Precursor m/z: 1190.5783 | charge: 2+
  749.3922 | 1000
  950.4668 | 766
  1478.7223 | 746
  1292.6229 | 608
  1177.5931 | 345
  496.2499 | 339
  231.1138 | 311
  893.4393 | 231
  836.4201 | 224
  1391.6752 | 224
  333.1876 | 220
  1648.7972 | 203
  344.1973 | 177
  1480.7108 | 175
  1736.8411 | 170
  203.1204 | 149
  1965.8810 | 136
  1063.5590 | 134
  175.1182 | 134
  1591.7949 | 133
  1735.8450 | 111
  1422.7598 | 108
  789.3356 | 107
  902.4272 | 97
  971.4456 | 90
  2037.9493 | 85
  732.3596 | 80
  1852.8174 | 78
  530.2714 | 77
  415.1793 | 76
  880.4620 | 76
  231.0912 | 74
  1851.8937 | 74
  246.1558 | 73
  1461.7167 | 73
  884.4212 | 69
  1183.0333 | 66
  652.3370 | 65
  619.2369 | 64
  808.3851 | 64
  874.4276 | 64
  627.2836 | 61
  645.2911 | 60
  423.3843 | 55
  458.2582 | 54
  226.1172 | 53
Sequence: MVIADDSGLSVDNLGGSPGVYSAR
Confidence: 99%
Mods: none | Chemical formula: C100H162N28O37S | Calculated monoisotopic mass: 2379.1376 Da | From protein: dITP/XTP pyrophosphatase (BATR1942_11945, A0ABM5LZL1) | Position in protein: 65-88 | Order not fixed by the main ion series: M1-V2, G19-V20
Fragment matches: y_1 +R 175.1182 | y_2 +A 246.1558 | y_3 +S 333.1876 | y_4 +Y 496.2499 | y_6 +GV 652.3370 | y_7 +P 749.3922 | y_8 +S 836.4201 | y_9 +G 893.4393 | y_10 +G 950.4668 | y_11 +L 1063.5590 | y_12 +N 1177.5931 | y_13 +D 1292.6229 | y_14 +V 1391.6752 | y_15 +S 1478.7223 | y_16 +L 1591.7949 | y_17 +G 1648.7972 | y_18 +S 1735.8450 | y_20 +DD 1965.8810 | b_2 +MV 231.1138 | b_3 +I 344.1973 | b_5 +AD 530.2714 | b_6 +D 645.2911 | b_8 +SG 789.3356 | b_9 +L 902.4272 | y_7-17 732.3596 | y_15-17 1461.7167 | b_6-18 627.2836 | b_9-18 884.4212 | b_10-18 971.4456 | a_2 203.1204 | a_9 874.4276 | internal IADD 415.1793 | y_18 iso1 1736.8411

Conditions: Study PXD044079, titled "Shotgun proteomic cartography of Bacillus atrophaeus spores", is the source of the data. This one is from Bacillus atrophaeus ATCC 9372. Sample conditions: strain: ATCC 9372; material: spores; extract: SDS-PAGE single band, trypsin digest. Digestion protease: trypsin. Spectrometer: Q Exactive HF.